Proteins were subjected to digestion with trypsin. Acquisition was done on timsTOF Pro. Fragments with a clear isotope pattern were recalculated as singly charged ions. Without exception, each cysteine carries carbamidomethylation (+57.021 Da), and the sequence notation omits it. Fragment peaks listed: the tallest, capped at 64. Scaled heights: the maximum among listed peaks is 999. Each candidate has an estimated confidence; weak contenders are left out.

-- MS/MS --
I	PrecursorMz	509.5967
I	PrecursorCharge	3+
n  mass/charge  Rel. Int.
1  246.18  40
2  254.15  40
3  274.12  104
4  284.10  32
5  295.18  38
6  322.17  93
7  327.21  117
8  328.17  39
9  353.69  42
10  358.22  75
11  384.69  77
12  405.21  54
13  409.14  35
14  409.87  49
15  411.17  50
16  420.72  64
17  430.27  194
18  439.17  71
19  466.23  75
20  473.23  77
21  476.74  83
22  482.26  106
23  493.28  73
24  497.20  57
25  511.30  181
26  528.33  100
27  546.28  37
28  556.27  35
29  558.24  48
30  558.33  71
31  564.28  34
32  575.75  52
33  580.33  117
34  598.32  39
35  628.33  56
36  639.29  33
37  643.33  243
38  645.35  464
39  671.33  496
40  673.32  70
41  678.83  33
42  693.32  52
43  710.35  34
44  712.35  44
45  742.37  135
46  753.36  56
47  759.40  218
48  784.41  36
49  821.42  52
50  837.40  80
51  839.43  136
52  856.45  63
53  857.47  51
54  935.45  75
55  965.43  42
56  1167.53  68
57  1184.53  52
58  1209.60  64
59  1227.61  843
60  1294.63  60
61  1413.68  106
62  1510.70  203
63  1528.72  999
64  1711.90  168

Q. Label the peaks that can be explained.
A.
m/z 246.18: y2
m/z 430.27: y4
m/z 558.33: y5
m/z 645.35: y6
m/z 759.40: y7
m/z 856.45: y8
m/z 678.83: y12++
m/z 327.21: b3
m/z 511.30: b5
m/z 671.33: b6
m/z 384.69: b7++
m/z 1184.53: b11
m/z 628.33: y6-NH3
m/z 742.37: y7-NH3
m/z 839.43: y8-NH3
m/z 493.28: b5-H2O
m/z 1167.53: b11-NH3
m/z 643.33: a6

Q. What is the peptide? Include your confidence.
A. GLRPSCPNSQSPVK, probability 0.99